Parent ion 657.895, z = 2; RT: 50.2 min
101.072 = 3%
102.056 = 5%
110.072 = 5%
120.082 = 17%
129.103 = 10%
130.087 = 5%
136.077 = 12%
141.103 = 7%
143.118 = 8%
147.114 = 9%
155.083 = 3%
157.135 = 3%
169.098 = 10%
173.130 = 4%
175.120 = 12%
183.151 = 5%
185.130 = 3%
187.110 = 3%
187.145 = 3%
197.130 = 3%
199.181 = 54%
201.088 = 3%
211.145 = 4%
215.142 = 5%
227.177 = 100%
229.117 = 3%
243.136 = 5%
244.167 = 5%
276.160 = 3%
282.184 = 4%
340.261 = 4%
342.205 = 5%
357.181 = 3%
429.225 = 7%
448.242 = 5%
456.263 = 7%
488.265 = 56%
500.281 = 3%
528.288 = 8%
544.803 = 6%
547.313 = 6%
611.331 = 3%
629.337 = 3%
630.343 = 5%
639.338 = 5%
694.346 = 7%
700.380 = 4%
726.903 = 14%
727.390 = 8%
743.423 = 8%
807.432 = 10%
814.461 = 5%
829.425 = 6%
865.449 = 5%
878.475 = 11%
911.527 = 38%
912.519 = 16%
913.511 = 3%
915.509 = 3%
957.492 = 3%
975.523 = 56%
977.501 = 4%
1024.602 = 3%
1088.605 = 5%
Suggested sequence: ILIPALM(+15.99)VTAEK
Confidence: confident, 99%
Close rivals: -
PTMs: oxidation on M7
Intensity explained: 68%
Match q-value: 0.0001
Source protein: Bifunctional epoxide hydrolase 2 (EPHX2, P34913)
Protein positions: 484-495
Species: Homo sapiens
Precursor neutral mass: 1313.775 Da
Assigned peaks:
y1 147.114
y2 276.160
y4 448.242
y5 547.313
y6 694.346
y7 807.432
y8 878.475
y9 975.523
y9 2+ 488.265
y10 1088.605
y10 2+ 544.803
b2 227.177
b3 340.261
y1-H2O 129.103
y1-NH3 130.087
y9-CH4SO 911.527
y9-CH4SO 2+ 456.263
a2 199.181
internal PA-CO 141.103
internal AL-CO 157.135
internal PA 169.098
internal IP-CO 183.151
internal AL 185.130
internal AE 201.088
internal IP 211.145
internal IPA 282.184
internal PALM(+15.99)V 528.288
internal PALM(+15.99)VT 629.337
Imm-E 102.056

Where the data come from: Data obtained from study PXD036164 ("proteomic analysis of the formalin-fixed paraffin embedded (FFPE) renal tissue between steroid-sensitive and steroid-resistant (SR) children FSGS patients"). Taxon: Homo sapiens. Conditions of this sample: material: kidney biopsy, formalin-fixed paraffin-embedded; clinical group: focal segmental glomerulosclerosis (children). Proteolysis was carried out with trypsin. Tandem mass spectra were obtained on Q Exactive HF by means of HCD fragmentation.